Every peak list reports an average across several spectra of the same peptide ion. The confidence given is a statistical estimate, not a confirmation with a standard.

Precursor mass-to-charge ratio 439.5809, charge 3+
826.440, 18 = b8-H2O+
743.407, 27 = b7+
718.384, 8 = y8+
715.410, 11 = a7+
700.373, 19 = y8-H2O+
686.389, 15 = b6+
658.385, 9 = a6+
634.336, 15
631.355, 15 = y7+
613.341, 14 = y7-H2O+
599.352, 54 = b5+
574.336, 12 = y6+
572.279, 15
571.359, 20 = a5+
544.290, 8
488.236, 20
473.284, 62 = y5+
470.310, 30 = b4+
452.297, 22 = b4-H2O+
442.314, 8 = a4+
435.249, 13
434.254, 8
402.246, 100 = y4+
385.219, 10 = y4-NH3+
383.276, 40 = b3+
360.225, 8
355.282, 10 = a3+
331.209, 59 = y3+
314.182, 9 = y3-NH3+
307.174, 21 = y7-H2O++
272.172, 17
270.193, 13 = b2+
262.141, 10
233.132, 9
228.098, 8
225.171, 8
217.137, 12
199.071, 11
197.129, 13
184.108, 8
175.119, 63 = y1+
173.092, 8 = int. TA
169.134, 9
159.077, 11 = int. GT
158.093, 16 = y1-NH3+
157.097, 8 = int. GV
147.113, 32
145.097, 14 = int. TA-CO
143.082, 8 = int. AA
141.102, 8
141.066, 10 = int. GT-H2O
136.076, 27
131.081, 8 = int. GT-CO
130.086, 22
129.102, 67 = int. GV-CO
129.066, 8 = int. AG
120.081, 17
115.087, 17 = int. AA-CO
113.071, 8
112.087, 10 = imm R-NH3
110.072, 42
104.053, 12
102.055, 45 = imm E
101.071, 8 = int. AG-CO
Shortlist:
  RIISESGTAAGVR, confident
PTMs: none
Molecular formula: C54H97N19O19
Theoretical neutral mass: 1315.7208 Da
Bonds covered: 10 of 12
Order taken from the database: R1-I2, G11-V12

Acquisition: Species of origin: Escherichia coli. The technique used to fragment the peptides was HCD.